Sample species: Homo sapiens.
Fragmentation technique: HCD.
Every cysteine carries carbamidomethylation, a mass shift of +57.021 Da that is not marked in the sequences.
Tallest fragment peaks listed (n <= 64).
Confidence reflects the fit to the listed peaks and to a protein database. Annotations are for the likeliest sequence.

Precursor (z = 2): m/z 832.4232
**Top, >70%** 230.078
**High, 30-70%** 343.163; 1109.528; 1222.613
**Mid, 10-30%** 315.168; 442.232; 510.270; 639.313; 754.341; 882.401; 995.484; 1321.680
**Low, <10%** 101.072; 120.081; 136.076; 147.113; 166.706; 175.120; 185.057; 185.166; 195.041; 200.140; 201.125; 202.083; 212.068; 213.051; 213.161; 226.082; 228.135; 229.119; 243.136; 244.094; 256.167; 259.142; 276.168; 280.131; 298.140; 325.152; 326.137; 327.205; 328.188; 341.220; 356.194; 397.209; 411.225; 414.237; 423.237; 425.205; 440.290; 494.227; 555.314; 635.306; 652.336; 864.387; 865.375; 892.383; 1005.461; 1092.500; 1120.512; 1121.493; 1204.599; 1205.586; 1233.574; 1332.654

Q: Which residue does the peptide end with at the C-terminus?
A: R, arginine.

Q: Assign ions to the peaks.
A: 175.120 = y1+ | 276.168 = y2+ | 423.237 = y3+ | 510.270 = y4+ | 639.313 = y5+ | 754.341 = y6+ | 882.401 = y7+ | 995.484 = y8+ | 1109.528 = y9+ | 1222.613 = y10+ | 1321.680 = y11+ | 230.078 = b2+ | 343.163 = b3+ | 442.232 = b4+ | 555.314 = b5+ | 259.142 = y2-NH3+ | 864.387 = y7-H2O+ | 865.375 = y7-NH3+ | 1092.500 = y9-NH3+ | 1204.599 = y10-H2O+ | 1205.586 = y10-NH3+ | 212.068 = b2-H2O+ | 213.051 = b2-NH3+ | 325.152 = b3-H2O+ | 326.137 = b3-NH3+ | 425.205 = b4-NH3+ | 652.336 = b6-NH3+ | 202.083 = a2+ | 315.168 = a3+ | 414.237 = a4+ | 185.166 = internal LV-CO | 200.140 = internal NL-CO | 213.161 = internal LV | 228.135 = internal NL | 244.094 = internal QD | 327.205 = internal NLV | 341.220 = internal LNL | 356.194 = internal NLQ | 440.290 = internal NLVL | 101.072 = Imm-Q | 120.081 = Imm-F

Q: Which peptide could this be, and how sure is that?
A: DNLVLNLQDESFTR (99%)

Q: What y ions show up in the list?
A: y1, y2, y3, y4, y5, y6, y7, y8, y9, y10 and y11.

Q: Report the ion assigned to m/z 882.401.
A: The m/z 882.401 peak is y7+, meaning the last 7 residues (QDESFTR), charge 1+.

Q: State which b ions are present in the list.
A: b2, b3, b4 and b5.

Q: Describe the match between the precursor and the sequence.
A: Error +6.3 ppm vs. calculated m/z 832.4179.